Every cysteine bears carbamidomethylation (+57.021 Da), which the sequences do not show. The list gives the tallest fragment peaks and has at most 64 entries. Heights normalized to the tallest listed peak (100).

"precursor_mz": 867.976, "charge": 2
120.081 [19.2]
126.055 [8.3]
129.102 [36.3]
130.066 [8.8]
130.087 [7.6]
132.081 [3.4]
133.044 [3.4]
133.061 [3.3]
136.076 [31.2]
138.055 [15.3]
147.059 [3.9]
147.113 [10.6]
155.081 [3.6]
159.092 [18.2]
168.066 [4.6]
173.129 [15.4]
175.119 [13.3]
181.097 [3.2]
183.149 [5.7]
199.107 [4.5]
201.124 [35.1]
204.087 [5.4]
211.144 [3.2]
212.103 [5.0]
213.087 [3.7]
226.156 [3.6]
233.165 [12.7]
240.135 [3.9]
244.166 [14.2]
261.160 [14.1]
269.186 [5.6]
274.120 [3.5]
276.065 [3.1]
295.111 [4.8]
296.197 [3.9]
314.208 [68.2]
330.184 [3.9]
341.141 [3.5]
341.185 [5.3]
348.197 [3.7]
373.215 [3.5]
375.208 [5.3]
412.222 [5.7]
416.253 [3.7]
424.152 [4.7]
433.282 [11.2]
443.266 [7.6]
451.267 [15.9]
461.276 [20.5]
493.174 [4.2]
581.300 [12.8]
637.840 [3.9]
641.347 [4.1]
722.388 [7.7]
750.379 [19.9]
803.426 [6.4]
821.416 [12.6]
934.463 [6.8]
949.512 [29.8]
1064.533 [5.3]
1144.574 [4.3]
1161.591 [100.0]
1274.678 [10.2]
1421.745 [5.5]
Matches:
- SLLFLQSIPDLRFDA, probability 55%
Measured neutral mass: 1733.937 Da
Assignments:
120.081 [19.2] immonium F
126.055 [8.3] unassigned
129.102 [36.3] unassigned
130.066 [8.8] unassigned
130.087 [7.6] unassigned
132.081 [3.4] unassigned
133.044 [3.4] unassigned
133.061 [3.3] unassigned
136.076 [31.2] unassigned
138.055 [15.3] unassigned
147.059 [3.9] unassigned
147.113 [10.6] unassigned
155.081 [3.6] unassigned
159.092 [18.2] unassigned
168.066 [4.6] unassigned
173.129 [15.4] a2
175.119 [13.3] unassigned
181.097 [3.2] unassigned
183.149 [5.7] int(IP-CO)
199.107 [4.5] unassigned
201.124 [35.1] b2
204.087 [5.4] unassigned
211.144 [3.2] int(IP)
212.103 [5.0] unassigned
213.087 [3.7] int(PD)
226.156 [3.6] unassigned
233.165 [12.7] int(LF-CO)
240.135 [3.9] unassigned
244.166 [14.2] unassigned
261.160 [14.1] int(LF)
269.186 [5.6] unassigned
274.120 [3.5] unassigned
276.065 [3.1] unassigned
295.111 [4.8] unassigned
296.197 [3.9] b3-H2O
314.208 [68.2] b3
330.184 [3.9] unassigned
341.141 [3.5] unassigned
341.185 [5.3] unassigned
348.197 [3.7] unassigned
373.215 [3.5] unassigned
375.208 [5.3] unassigned
412.222 [5.7] unassigned
416.253 [3.7] unassigned
424.152 [4.7] unassigned
433.282 [11.2] a4
443.266 [7.6] b4-H2O
451.267 [15.9] unassigned
461.276 [20.5] b4
493.174 [4.2] unassigned
581.300 [12.8] y10++
637.840 [3.9] y11++
641.347 [4.1] unassigned
722.388 [7.7] unassigned
750.379 [19.9] unassigned
803.426 [6.4] unassigned
821.416 [12.6] unassigned
934.463 [6.8] unassigned
949.512 [29.8] unassigned
1064.533 [5.3] unassigned
1144.574 [4.3] y10-NH3
1161.591 [100.0] y10
1274.678 [10.2] y11
1421.745 [5.5] y12

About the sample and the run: Taxon: Trichuris suis. The protein sample was treated with trypsin for digestion. MS instrument: Q Exactive.